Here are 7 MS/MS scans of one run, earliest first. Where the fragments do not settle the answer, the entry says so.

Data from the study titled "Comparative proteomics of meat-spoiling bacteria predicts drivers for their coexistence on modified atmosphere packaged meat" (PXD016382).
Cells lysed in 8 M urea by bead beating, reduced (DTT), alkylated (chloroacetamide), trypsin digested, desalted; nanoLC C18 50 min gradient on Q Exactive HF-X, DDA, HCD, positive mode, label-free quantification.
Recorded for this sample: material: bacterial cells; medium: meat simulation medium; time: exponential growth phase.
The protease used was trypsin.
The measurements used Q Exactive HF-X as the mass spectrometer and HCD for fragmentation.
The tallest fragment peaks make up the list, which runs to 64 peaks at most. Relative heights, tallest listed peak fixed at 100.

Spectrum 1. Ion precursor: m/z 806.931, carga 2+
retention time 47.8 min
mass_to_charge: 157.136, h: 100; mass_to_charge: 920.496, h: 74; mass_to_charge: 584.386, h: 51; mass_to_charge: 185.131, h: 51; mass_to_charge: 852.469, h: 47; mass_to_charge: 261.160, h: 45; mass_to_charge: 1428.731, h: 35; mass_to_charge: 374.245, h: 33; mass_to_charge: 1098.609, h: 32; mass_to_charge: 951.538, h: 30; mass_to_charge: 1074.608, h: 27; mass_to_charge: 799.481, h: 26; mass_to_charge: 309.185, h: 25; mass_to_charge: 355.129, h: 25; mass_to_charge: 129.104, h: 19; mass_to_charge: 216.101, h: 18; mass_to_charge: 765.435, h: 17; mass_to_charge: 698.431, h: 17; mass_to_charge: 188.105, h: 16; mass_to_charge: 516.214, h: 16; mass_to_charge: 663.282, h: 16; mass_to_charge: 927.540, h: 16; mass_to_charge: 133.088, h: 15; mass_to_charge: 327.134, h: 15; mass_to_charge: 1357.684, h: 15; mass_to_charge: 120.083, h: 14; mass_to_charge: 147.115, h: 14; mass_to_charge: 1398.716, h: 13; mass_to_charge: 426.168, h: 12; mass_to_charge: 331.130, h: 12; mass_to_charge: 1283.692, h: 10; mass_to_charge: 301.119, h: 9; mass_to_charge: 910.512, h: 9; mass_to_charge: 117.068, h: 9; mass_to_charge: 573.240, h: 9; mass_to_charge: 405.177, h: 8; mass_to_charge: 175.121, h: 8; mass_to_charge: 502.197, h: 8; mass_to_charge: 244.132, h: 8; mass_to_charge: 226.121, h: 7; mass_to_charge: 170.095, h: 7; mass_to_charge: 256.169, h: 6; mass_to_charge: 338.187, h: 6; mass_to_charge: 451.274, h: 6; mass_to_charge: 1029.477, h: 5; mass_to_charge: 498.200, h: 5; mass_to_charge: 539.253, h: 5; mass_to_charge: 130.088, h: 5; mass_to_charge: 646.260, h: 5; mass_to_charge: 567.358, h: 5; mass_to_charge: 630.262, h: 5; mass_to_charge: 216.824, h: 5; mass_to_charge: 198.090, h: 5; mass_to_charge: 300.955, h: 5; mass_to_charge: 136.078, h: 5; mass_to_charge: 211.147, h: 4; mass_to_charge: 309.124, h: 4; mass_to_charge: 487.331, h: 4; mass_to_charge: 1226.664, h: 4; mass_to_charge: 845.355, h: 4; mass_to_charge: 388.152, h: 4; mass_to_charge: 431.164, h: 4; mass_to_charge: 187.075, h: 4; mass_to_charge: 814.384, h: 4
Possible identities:
  AIAD[Dehydrated]GEFQTNPILNK: low
  AIADGE[Dehydrated]FQTNPILNK: very low
Fragment matches for the leading candidate: 147.12 is y1; 261.16 is y2; 374.25 is y3; 487.33 is y4; 584.39 is y5; 698.43 is y6; 799.48 is y7; 927.54 is y8; 1074.61 is y9; 1357.68 is y12; 1428.73 is y13; 185.13 is b2; 256.17 is b3; 539.25 is b6; 814.38 is b8; 1029.48 is b10; 129.10 is y1-H2O; 130.09 is y1-NH3; 244.13 is y2-NH3; 567.36 is y5-NH3; 910.51 is y8-NH3; 157.14 is a2; 187.08 is internal-GE; 188.11 is internal-TN-CO; 198.09 is internal-TN-H2O; 211.15 is internal-PI; 216.10 is internal-TN; 355.13 is internal-AD[Dehydrated]GE; 431.16 is internal-D[Dehydrated]GEF; 120.08 is imm F

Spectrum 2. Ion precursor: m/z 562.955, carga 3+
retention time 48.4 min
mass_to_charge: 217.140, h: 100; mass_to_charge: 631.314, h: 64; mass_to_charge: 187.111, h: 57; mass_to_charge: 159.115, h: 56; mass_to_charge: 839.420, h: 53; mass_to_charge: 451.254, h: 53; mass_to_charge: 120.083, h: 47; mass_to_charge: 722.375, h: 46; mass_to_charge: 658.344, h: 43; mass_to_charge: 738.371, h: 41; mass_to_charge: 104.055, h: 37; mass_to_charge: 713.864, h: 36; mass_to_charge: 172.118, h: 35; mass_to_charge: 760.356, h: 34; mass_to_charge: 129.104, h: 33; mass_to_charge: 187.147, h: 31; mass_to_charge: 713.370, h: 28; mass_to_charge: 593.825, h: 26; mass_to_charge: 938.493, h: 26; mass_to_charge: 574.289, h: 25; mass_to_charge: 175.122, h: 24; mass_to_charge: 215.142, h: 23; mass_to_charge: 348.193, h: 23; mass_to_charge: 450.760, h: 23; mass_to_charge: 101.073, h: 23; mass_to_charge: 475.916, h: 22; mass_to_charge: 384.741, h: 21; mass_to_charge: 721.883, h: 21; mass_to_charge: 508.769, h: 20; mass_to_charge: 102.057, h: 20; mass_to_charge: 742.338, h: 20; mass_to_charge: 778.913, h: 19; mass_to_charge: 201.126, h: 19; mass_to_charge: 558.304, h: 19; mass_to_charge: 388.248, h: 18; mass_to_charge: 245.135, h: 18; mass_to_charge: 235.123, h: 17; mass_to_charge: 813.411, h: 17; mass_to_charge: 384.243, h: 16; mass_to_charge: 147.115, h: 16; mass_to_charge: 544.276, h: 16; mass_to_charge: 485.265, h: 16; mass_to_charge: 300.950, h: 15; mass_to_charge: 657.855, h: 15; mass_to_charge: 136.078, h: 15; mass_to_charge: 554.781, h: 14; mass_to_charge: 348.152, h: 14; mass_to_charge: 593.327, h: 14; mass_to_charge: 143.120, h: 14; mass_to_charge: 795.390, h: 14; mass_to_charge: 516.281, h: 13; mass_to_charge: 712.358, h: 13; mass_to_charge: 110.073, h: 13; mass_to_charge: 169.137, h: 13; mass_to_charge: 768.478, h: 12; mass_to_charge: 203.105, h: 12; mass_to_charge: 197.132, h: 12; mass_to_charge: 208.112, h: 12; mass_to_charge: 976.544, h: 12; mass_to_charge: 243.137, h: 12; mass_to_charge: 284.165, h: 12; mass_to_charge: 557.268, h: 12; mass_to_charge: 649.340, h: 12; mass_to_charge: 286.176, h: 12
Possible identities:
  TKGFFMTLEGPEGSGK with an M+1 precursor: fairly high
Molecular formula: C75H116N18O24S
Calculated mass: 1684.8131 Da
Fragment matches: 147.12 is y1; 348.19 is y4; 574.29 is y6; 631.31 is y7; 760.36 is y8; 712.36 is b6; 813.41 is b7; 129.10 is y1-H2O; 187.11 is y2-NH3; 557.27 is y6-NH3; 795.39 is b7-H2O; 102.06 is imm E; 104.06 is imm M; 120.08 is imm F

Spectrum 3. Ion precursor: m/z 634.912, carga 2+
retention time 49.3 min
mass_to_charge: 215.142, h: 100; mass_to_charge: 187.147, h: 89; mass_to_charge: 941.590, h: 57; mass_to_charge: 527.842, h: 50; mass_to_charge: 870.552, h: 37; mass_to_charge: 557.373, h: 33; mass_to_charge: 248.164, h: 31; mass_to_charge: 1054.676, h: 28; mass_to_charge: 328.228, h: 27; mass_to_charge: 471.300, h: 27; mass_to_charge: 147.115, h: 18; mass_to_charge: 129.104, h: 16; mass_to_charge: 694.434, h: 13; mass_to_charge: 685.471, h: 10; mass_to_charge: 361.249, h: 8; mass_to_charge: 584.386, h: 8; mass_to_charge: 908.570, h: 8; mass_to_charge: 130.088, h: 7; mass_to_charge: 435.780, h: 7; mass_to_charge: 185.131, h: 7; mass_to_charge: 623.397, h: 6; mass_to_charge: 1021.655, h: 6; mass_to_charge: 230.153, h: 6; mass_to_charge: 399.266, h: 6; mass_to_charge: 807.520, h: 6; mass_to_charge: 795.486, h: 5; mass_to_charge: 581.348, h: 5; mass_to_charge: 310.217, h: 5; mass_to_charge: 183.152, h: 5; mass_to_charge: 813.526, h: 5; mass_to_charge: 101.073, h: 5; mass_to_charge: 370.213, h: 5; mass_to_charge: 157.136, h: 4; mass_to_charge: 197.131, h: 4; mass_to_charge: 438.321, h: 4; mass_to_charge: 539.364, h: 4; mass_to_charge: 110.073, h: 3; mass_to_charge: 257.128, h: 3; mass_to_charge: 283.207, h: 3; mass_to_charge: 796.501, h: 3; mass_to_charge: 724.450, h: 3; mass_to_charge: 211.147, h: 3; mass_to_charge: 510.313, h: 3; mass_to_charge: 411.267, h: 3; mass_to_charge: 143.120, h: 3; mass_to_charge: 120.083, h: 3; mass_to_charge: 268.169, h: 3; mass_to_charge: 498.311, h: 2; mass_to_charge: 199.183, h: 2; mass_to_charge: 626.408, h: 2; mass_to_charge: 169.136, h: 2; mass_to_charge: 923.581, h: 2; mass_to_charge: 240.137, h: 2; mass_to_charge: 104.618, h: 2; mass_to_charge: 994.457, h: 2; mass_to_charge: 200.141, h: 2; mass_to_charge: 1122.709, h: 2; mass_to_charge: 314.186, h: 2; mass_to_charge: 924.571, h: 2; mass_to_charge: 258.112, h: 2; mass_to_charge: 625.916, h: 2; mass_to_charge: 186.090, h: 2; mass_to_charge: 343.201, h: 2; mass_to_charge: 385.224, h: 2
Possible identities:
  TLIAGQKPVITK: high
Molecular formula: C58H105N15O16
Calculated mass: 1267.7864 Da
Fragment matches: 147.12 is y1; 248.16 is y2; 361.25 is y3; 557.37 is y5; 685.47 is y6; 813.53 is y7; 870.55 is y8; 435.78 is y8++; 941.59 is y9; 471.30 is y9++; 1054.68 is y10; 527.84 is y10++; 584.39 is y11++; 215.14 is b2; 328.23 is b3; 399.27 is b4; 908.57 is b9; 1021.66 is b10; 1122.71 is b11; 129.10 is y1-H2O; 130.09 is y1-NH3; 230.15 is y2-H2O; 539.36 is y5-H2O; 796.50 is y7-NH3; 923.58 is y9-H2O; 924.57 is y9-NH3; 197.13 is b2-H2O; 310.22 is b3-H2O; 694.43 is b7-H2O; 187.15 is a2; 157.14 is internal-IA-CO; 185.13 is internal-IA; 186.09 is internal-GQ; 257.13 is internal-AGQ; 314.19 is internal-GQK; 370.21 is internal-IAGQ; 385.22 is internal-AGQK; 411.27 is internal-PVIT; 101.07 is imm Q

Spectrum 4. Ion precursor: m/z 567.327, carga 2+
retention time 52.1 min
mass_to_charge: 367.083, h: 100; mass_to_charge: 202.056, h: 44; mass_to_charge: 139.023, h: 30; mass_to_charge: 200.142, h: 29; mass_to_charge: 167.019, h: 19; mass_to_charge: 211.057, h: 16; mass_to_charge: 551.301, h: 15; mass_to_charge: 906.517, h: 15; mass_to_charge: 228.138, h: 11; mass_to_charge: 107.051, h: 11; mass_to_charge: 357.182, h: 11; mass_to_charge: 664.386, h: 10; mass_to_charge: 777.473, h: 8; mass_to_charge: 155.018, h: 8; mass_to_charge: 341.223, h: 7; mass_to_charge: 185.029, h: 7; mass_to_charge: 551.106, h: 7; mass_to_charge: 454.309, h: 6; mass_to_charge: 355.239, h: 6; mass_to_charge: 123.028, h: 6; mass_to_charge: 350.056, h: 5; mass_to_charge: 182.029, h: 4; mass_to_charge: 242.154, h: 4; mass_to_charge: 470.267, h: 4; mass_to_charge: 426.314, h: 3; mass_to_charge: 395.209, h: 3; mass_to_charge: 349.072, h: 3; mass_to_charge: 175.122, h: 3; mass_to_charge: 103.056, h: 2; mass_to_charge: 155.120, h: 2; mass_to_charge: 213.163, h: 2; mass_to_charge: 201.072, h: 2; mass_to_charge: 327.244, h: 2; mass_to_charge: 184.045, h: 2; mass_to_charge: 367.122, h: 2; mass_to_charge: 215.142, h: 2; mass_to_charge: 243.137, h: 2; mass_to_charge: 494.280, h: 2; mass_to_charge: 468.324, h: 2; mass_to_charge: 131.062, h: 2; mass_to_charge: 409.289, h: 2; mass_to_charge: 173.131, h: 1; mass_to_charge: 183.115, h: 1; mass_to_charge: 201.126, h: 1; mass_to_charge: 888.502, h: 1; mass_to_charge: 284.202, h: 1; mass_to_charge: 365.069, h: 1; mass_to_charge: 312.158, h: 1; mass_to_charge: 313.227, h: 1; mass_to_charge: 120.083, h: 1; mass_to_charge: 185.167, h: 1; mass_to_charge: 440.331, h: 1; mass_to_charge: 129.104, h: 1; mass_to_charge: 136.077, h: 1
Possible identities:
  [Carbamidomethyl]-GLELIGVGYR: medium
Fragment matches: 175.12 is y1; 395.21 is y3; 494.28 is y4; 551.30 is y5; 664.39 is y6; 777.47 is y7; 906.52 is y8; 228.14 is b2; 357.18 is b3; 470.27 is b4; 888.50 is y8-H2O; 200.14 is a2; 284.20 is internal-LIG; 136.08 is imm Y

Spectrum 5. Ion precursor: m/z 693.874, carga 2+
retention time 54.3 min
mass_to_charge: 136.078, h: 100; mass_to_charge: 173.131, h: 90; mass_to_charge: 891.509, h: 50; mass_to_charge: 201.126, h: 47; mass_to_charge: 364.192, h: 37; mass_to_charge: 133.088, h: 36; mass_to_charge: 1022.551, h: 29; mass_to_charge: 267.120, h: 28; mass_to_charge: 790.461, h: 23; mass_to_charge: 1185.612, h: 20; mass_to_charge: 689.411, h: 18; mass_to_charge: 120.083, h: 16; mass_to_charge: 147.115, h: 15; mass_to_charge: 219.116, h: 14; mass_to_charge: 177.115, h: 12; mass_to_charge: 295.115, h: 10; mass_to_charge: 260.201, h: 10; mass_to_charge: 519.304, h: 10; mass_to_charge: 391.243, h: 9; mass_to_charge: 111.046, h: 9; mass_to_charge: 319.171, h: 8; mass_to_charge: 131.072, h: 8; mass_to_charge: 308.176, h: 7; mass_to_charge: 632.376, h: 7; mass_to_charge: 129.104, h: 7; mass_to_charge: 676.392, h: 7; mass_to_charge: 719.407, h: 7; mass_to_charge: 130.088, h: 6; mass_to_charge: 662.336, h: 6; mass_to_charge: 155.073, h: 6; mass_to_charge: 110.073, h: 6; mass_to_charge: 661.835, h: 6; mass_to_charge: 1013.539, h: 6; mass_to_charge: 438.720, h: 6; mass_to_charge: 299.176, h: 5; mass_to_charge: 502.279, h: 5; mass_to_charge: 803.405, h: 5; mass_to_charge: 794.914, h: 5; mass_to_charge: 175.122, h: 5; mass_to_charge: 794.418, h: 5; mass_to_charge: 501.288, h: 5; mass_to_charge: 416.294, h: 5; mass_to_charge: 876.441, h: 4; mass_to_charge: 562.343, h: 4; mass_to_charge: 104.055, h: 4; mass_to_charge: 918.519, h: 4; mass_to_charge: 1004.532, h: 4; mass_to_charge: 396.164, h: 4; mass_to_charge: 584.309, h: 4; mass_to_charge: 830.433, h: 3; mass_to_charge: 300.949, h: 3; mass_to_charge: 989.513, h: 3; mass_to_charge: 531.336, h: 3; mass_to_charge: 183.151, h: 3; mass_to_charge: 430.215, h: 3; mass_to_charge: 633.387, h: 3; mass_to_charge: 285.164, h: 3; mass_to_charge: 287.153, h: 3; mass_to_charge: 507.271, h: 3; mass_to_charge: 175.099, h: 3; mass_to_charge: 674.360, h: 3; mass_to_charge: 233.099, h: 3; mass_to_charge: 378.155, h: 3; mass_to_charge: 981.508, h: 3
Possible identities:
  SLYMTTGIQMLK with an M+1 precursor: high
Molecular formula: C61H104N14O18S2
Calculated mass: 1384.7094 Da
Fragment matches: 147.12 is y1; 260.20 is y2; 391.24 is y3; 519.30 is y4; 689.41 is y6; 790.46 is y7; 891.51 is y8; 1022.55 is y9; 1185.61 is y10; 201.13 is b2; 364.19 is b3; 129.10 is y1-H2O; 130.09 is y1-NH3; 502.28 is y4-NH3; 1004.53 is y9-H2O; 584.31 is y10-H2O++; 173.13 is a2; 233.10 is internal-MT; 267.12 is internal-YM-CO; 295.12 is internal-YM; 299.18 is internal-GIQ; 378.16 is internal-YMT-H2O; 396.16 is internal-YMT; 430.22 is internal-GIQM; 104.06 is imm M; 136.08 is imm Y

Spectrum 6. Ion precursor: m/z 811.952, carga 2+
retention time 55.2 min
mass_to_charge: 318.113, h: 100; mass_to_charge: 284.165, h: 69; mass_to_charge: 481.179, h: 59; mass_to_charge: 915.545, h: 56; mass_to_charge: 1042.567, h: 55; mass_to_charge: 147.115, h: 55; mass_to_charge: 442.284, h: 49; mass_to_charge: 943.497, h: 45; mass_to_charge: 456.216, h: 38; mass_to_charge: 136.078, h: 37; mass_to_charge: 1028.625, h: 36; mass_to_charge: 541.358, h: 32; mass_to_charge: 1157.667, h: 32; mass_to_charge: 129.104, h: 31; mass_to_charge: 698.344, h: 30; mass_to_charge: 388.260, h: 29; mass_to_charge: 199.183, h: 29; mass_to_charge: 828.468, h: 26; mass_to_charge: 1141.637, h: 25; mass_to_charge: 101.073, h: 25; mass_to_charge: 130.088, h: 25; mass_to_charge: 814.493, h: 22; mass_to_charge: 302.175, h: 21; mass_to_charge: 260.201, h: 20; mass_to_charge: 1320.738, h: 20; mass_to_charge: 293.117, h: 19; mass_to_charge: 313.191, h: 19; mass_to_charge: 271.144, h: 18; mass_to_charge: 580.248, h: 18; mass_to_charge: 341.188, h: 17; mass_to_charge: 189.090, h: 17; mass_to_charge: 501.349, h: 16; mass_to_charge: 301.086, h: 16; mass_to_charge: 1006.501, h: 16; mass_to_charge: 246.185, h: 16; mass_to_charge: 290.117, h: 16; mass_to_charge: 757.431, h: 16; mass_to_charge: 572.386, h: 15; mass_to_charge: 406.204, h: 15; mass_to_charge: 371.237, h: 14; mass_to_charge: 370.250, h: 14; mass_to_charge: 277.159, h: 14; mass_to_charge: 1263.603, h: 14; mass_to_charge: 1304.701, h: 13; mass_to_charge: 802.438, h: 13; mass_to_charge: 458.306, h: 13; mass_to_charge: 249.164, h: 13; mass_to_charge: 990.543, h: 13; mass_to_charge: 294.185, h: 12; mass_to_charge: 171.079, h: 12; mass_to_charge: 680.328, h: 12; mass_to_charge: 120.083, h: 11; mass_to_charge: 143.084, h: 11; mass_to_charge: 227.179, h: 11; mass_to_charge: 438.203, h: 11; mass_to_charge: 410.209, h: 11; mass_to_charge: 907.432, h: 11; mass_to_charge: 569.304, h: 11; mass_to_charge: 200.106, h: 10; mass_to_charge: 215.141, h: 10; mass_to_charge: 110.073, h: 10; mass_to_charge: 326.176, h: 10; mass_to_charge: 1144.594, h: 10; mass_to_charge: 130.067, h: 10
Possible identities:
  STLYELTNQAIQLK with an M+1 precursor: high
Molecular formula: C72H120N18O24
Calculated mass: 1620.8723 Da
Fragment matches: 147.12 is y1; 260.20 is y2; 388.26 is y3; 501.35 is y4; 572.39 is y5; 814.49 is y7; 915.55 is y8; 1028.63 is y9; 1157.67 is y10; 1320.74 is y11; 189.09 is b2; 302.18 is b3; 129.10 is y1-H2O; 130.09 is y1-NH3; 370.25 is y3-H2O; 371.24 is y3-NH3; 171.08 is b2-H2O; 284.17 is b3-H2O; 313.19 is internal-QAI; 406.20 is internal-LYE; 101.07 is imm Q; 136.08 is imm Y

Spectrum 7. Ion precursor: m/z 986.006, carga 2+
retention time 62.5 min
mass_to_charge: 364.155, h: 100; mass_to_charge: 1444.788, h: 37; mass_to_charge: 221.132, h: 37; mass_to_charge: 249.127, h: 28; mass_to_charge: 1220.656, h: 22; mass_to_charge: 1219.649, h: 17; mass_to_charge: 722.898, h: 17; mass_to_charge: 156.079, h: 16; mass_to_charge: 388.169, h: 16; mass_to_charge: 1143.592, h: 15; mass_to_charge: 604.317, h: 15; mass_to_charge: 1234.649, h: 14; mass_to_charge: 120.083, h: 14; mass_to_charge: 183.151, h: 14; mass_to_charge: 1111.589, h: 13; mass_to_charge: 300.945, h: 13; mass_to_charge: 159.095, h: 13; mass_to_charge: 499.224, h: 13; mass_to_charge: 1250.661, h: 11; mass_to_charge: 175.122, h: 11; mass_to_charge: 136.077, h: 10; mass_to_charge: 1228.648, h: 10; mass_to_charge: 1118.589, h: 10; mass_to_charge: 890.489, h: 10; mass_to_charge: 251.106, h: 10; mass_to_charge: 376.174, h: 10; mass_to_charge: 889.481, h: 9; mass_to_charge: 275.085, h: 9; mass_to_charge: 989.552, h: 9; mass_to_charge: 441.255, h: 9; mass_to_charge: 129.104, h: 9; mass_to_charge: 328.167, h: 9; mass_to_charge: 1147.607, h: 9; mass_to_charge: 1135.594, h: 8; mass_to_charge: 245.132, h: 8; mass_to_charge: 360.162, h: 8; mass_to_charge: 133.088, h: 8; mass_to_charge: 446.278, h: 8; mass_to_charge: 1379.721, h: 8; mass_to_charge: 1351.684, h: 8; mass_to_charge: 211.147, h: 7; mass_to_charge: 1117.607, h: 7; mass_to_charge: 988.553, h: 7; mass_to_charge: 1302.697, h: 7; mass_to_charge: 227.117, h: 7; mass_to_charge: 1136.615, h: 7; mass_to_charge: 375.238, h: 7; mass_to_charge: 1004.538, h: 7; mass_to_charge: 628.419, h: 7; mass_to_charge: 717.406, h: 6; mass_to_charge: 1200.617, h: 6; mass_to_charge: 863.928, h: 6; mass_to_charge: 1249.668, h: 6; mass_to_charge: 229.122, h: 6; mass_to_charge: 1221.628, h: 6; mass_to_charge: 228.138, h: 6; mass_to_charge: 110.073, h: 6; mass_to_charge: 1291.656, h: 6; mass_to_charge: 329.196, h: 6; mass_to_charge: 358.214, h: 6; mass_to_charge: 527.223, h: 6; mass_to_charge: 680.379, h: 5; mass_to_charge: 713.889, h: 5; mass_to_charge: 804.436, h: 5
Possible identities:
  TFDYPLSSTELLYLTAH: high
Molecular formula: C92H135N19O29
Calculated mass: 1969.9673 Da
Fragment matches: 156.08 is y1; 227.12 is y2; 328.17 is y3; 441.26 is y4; 604.32 is y5; 717.41 is y6; 1147.61 is y10; 1234.65 is y11; 1444.79 is y13; 722.90 is y13++; 804.44 is y14++; 249.13 is b2; 364.16 is b3; 527.22 is b4; 713.89 is y13-H2O++; 221.13 is a2; 499.22 is a4; 183.15 is internal-PL-CO; 211.15 is internal-PL; 110.07 is imm H; 120.08 is imm F; 136.08 is imm Y